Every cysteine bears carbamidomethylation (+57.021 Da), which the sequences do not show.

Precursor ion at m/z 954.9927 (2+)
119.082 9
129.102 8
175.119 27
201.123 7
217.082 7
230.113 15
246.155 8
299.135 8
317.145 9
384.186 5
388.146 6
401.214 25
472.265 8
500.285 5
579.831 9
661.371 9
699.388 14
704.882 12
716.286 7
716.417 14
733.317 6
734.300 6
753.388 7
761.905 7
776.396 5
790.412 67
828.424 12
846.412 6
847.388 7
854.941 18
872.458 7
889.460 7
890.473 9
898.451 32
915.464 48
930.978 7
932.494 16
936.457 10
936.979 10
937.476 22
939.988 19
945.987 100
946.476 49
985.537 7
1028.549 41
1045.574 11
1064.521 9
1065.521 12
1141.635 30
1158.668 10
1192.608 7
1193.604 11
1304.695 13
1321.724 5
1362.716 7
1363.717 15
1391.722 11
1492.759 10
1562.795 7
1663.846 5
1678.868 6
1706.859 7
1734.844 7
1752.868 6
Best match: ISEGNSYLLSENLSRAR 99%
Modifications: none; Error: +0.4 ppm; Share of listed intensity explained: 72%; Backbone bonds with an ion: 13 of 16
Peak identities: [(175.119, "y1"), (246.155, "y2"), (716.417, "y6"), (932.494, "y8"), (1045.574, "y9"), (1158.668, "y10"), (579.831, "y10^2+"), (1321.724, "y11"), (661.371, "y11^2+"), (704.882, "y12^2+"), (761.905, "y13^2+"), (790.412, "y14^2+"), (854.941, "y15^2+"), (898.451, "y16^2+"), (201.123, "b2"), (1064.521, "b10"), (1663.846, "b15"), (1734.844, "b16"), (472.265, "y4-NH3"), (699.388, "y6-NH3"), (828.424, "y7-NH3"), (915.464, "y8-NH3"), (1028.549, "y9-NH3"), (1141.635, "y10-NH3"), (1304.695, "y11-NH3"), (1391.722, "y12-NH3"), (753.388, "y13-NH3^2+"), (1562.795, "y14-NH3"), (889.460, "y16-H2O^2+"), (733.317, "b7-H2O"), (734.300, "b7-NH3"), (846.412, "b8-H2O"), (847.388, "b8-NH3"), (945.987, "precursor-H2O^2+"), (946.476, "precursor-NH3^2+"), (217.082, "int. SE"), (388.146, "int. SEGN"), (1065.521, "b10 iso1")]

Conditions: Experimental condition: run type: standard. The experiment used HCD for fragmentation. Source: synthetic peptides.